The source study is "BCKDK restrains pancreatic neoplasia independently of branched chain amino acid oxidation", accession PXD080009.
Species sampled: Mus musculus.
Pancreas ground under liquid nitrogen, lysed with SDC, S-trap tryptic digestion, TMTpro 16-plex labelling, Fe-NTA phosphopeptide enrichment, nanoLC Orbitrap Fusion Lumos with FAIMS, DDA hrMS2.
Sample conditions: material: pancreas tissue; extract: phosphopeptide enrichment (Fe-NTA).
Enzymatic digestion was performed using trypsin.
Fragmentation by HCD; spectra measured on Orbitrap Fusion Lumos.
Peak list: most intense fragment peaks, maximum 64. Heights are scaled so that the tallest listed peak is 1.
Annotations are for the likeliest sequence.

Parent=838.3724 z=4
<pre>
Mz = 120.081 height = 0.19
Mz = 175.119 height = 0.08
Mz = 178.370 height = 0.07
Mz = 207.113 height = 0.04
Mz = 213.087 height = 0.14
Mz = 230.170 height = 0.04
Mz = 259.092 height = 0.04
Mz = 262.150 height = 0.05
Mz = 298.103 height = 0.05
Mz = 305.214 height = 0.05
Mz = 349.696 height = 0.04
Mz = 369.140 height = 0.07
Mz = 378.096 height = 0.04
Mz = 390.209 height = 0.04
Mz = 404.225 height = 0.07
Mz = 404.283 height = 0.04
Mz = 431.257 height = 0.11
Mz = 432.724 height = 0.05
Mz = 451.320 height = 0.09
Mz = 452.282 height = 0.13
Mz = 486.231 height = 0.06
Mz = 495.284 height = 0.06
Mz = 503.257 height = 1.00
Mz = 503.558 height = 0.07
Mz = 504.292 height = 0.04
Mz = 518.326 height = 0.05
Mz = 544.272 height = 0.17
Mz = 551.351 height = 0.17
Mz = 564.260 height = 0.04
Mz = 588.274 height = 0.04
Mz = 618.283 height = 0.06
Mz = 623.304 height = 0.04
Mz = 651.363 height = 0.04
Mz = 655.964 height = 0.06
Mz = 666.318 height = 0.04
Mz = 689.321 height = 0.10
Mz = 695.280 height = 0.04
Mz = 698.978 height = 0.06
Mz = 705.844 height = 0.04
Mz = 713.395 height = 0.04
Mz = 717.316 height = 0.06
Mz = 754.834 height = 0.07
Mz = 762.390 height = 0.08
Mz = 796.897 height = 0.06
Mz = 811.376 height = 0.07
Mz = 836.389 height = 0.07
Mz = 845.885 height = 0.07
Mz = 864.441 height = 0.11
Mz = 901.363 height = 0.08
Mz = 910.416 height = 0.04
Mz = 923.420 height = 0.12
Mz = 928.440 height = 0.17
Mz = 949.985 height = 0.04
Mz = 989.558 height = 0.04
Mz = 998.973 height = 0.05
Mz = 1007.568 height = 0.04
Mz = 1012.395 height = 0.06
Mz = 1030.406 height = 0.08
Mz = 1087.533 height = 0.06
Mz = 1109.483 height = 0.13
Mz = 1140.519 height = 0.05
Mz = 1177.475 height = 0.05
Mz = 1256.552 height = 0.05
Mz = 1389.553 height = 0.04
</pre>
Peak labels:
ion	m/z
imm(F)	120.081
y1	175.119
int(DP)	213.087
int(EE)	259.092
y2	262.150
intact tag	305.214
b2-H3PO4	431.257
y5-NH3	486.231
y5	503.257
b10^3	503.558
b7-H3PO4^2	544.272
y6	618.283
b14^3	655.964
y7	689.321
b15^3	698.978
b10-H3PO4^2	705.844
b10^2	754.834
b11-H3PO4^2	762.390
b11^2	811.376
y8	836.389
b12-H2O^2	845.885
b13-NH3^2	910.416
y9	923.420
b15-H3PO4^2	998.973
b7-H3PO4	1087.533
y11	1109.483
y12	1256.552
What it could be: {"[+304.2071]-GS[+79.9663]PVRHS[+79.9663]PPELSQEEFGESFADPGSSR": "confident"}
Elemental formula: C131[13C]7H211N37[15N]2O54P2 | Calculated mass: 3349.4614 Da | Backbone bonds with an ion: 12 of 26 | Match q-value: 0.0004 | Protein: Protein transport protein Sec16A (Sec16a, E9QAT4) | Protein positions: 2052-2078 | Organism: Mus musculus | Observed mass: 3349.460 Da | Order taken from the database: G1-E10, S12-E14, G17-E18, P23-S25